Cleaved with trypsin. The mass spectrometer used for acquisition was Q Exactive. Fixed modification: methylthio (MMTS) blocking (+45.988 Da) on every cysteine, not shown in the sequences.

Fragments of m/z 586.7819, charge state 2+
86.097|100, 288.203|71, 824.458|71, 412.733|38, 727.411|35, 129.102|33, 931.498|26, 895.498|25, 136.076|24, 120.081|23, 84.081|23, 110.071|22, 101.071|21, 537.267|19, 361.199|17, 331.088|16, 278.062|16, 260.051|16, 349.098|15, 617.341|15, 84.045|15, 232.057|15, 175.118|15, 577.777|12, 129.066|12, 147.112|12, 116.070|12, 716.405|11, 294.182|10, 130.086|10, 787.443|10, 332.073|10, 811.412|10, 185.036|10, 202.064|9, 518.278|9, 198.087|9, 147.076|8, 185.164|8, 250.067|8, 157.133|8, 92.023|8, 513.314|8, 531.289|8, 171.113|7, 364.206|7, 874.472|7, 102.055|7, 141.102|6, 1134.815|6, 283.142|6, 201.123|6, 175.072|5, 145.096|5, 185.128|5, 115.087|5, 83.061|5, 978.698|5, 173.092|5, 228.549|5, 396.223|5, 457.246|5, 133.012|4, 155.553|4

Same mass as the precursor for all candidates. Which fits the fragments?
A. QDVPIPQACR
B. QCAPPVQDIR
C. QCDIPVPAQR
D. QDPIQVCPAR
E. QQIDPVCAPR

B
Looking at matched b and y ions, we get 1 for A, 10 for B, 3 for C, 1 for D and 1 for E.

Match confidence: 99%
Explained peaks: imm. Q-NH3 = 84.045, imm. L/I = 86.097, a(1) = 101.071, y(1) = 175.118, a(2) = 250.067, b(2)-H2O = 260.051, b(2) = 278.062, y(2) = 288.203, int PPV = 294.182, b(3)-H2O = 331.088, b(3)-NH3 = 332.073, b(3) = 349.098, y(6)^2 = 364.206, y(7)^2 = 412.733, y(4) = 531.289, int PPVQD = 537.267, precursor-H2O^2 = 577.777, y(6) = 727.411, y(7) = 824.458, y(8) = 895.498